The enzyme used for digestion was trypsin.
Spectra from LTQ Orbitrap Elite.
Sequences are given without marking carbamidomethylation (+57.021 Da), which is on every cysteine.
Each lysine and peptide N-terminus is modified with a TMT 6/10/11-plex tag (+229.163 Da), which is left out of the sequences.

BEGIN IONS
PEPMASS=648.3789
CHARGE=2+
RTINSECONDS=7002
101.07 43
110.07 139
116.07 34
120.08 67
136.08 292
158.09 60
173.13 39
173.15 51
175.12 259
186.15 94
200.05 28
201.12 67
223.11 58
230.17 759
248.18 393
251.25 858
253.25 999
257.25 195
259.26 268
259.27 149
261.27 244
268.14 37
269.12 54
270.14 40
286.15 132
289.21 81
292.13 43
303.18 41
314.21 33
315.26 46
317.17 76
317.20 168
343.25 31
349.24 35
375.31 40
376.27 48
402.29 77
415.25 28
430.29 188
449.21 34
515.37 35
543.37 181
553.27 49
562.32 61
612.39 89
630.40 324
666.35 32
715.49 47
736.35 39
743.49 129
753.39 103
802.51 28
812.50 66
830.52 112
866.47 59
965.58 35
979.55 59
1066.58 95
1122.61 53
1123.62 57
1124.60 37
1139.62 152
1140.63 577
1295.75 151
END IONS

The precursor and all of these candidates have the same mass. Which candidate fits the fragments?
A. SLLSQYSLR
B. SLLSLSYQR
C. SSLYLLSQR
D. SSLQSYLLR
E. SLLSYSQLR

B, SLLSLSYQR. Matched fragment ions of the b and y series: 9 for A, 13 for B, 4 for C, 3 for D and 9 for E.

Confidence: confident
Assignments: 101.07 Imm-Q, 136.08 Imm-Y, 158.09 y1-NH3, 175.12 y1, 230.17 tag ion, 286.15 y2-NH3, 289.21 a1, 303.18 y2, 314.21 int. LLS, 317.20 b1, 402.29 a2, 430.29 b2, 449.21 y3-NH3, 515.37 a3, 543.37 b3, 553.27 y4, 612.39 b4-H2O, 630.40 b4, 666.35 y5, 715.49 a5, 736.35 y6-NH3, 743.49 b5, 753.39 y6, 812.50 b6-H2O, 830.52 b6, 866.47 y7, 979.55 y8, 1295.75 p